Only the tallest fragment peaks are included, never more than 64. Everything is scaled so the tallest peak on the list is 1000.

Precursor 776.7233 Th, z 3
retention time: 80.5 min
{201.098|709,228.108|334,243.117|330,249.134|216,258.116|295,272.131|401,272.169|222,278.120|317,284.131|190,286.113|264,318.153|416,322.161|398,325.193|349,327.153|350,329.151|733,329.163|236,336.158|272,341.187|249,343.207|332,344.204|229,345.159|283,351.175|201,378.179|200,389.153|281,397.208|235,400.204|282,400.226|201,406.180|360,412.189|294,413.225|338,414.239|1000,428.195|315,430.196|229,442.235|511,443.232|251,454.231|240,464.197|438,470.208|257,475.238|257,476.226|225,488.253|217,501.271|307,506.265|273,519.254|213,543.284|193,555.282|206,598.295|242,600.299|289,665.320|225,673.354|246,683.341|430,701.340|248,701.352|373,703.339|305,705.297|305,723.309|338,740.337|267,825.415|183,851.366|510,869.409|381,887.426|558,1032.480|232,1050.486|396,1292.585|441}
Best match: AEAGITGTWYNQLGSTFIVTAGA - fairly confident, 90%
Modified residues: none
Formula: C105H158N26O34
Mass error: +2.0 ppm
Share of listed intensity explained: 35%
Backbone bonds with an ion: 8 of 22
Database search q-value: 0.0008
Precursor neutral mass: 2327.148 Da
Termini: one end was not made by the enzyme
Residues the ladder does not order: A1-G4, N11-Q12, L13-A23
Matched peaks: 414.24 -> a5, 329.15 -> b4, 887.43 -> b9, 442.24 -> b5, 1292.59 -> b12, 464.20 -> WYN internal, 683.34 -> b8-H2O, 1050.49 -> b10, 869.41 -> b9-H2O, 701.35 -> b8, 600.30 -> b7, 345.16 -> GTW internal, 336.16 -> STF internal, 673.35 -> a8, 1032.48 -> b10-H2O, 519.25 -> YNQL internal, 400.23 -> y5-H2O, 543.28 -> b6

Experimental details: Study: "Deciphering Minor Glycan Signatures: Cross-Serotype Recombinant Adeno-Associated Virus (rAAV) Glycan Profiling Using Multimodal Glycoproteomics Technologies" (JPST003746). The study profiles minor glycan signatures in recombinant adeno-associated virus preparations across serotypes using lectin microarrays and LC-MS/MS glycoproteomics. Runs compare Urtica dioica lectin (UDA) single-step protein-level enrichment with UDA protein/glycopeptide dual enrichment around Asp-N digestion, on vectors of different serotypes including empty capsids. The sample: organism: adeno-associated virus (recombinant vector); strain: AAV serotype 5; material: purified recombinant AAV vector preparation. Proteins were digested with Asp-N. The peptides were measured on timsTOF fleX MALDI-2.